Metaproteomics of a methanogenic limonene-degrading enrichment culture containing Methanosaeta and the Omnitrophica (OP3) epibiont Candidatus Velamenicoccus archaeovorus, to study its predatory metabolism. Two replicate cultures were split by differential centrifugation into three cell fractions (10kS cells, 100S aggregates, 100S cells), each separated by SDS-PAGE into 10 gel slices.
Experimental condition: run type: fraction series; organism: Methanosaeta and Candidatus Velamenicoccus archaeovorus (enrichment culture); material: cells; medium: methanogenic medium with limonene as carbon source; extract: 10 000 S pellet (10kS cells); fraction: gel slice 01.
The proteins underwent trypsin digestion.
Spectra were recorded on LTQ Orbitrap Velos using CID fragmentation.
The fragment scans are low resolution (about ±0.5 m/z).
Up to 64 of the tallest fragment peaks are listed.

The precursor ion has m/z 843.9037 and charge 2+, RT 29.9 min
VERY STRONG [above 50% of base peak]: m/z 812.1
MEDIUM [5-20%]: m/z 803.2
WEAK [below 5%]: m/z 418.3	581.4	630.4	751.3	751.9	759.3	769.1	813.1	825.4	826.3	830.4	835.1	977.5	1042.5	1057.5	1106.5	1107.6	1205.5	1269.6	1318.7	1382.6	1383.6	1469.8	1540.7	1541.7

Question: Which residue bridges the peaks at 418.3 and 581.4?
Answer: The difference is 163.1, which corresponds to tyrosine (Y), residue mass 163.1.

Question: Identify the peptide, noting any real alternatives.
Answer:
1. VATSRDEAM(+15.99)EYLSAK [99%]

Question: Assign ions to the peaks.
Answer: 418.3 -> y4, 581.4 -> y5, 759.3 -> b7, 830.4 -> b8, 835.1 -> precursor-H2O 2+, 977.5 -> b9, 1106.5 -> b10, 1107.6 -> b10 isotope, 1269.6 -> b11, 1382.6 -> b12, 1383.6 -> b12 isotope, 1540.7 -> b14, 1541.7 -> b14 isotope